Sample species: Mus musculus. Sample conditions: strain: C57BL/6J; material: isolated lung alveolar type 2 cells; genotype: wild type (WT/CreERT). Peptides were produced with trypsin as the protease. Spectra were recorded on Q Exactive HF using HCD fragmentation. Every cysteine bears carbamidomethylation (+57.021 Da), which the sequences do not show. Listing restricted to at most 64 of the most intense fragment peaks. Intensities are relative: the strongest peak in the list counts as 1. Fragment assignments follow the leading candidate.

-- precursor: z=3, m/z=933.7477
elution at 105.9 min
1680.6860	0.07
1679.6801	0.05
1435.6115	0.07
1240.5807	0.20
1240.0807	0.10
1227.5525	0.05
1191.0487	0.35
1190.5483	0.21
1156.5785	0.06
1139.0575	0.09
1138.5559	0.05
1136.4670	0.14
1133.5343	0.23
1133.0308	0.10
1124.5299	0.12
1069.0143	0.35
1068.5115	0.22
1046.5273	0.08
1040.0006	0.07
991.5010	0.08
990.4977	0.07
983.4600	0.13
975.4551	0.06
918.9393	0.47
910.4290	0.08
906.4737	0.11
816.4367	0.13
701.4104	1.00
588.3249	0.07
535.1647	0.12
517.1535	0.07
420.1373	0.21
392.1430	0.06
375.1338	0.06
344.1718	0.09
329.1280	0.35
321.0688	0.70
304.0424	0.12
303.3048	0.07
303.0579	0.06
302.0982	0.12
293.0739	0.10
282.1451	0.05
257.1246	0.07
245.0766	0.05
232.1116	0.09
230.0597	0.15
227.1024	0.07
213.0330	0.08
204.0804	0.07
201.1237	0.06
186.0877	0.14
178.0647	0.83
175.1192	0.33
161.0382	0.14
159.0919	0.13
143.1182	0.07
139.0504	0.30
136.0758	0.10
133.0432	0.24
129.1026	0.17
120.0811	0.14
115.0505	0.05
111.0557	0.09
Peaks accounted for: 175.1192 = y1 +R | 588.3249 = y5 | 701.4104 = y6 +I | 816.4367 = y7 +D | 1046.5273 = y9 +TE | 918.9393 = y15^2+ | 983.4600 = y16^2+ +E | 1040.0006 = y17^2+ +L | 1068.5115 = y18^2+ +G | 1133.0308 = y19^2+ +E | 1190.5483 = y20^2+ +D | 1240.0807 = y21^2+ +V | 321.0688 = b2 +CC | 420.1373 = b3 +V | 535.1647 = b4 +D | 344.1718 = y2-NH3 | 910.4290 = y15-NH3^2+ | 1124.5299 = y19-NH3^2+ | 303.0579 = b2-H2O | 517.1535 = b4-H2O | 133.0432 = a1 | 293.0739 = a2 | 392.1430 = a3 | 115.0505 = internal-GG | 227.1024 = internal-EP | 245.0766 = internal-DE | 302.0982 = internal-DEG | 375.1338 = internal-CVD | 120.0811 = F immonium | 159.0919 = W immonium | 1069.0143 = y18^2+ isotope | 1133.5343 = y19^2+ isotope | 1191.0487 = y20^2+ isotope | 1240.5807 = y21^2+ isotope
Potential peptides:
- CCVDEGLEPTCFERTEDIGGLWR	near certain, 99%
PTMs: only the fixed ones
Precursor mass error: +4.1 ppm
Share of listed intensity explained: 63%
Cleavages seen: 12 of 22
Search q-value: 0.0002
From protein: Dimethylaniline monooxygenase [N-oxide-forming] 2 (Fmo2, Q8K2I3)
Organism: Mus musculus
Residues the ladder does not order: P9-R14, T15-E16, G19-W22